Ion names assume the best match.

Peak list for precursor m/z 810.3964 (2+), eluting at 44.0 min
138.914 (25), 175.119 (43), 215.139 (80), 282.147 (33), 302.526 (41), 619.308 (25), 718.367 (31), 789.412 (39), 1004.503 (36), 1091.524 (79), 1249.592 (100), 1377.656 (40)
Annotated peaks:
175.12	y1
215.14	a2
282.15	b3-H2O
619.31	y5
718.37	y6
789.41	y7
1004.50	y9
1091.52	y10
1249.59	y12
1377.66	y14
Candidate sequences:
1. EIGASASSQAVESLDR (prob. 0.99)
Elemental formula: C65H110N20O28 | Monoisotopic mass: 1618.7798 Da | Backbone bonds with an ion: 8 of 15 | Order taken from the database: E1-I2, G3-A4, S5-A6, S8-Q9, E12-D15

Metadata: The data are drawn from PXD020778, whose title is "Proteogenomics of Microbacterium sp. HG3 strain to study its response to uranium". The sample was obtained from Microbacterium sp. For digestion, trypsin was used. Recorded on Q Exactive HF.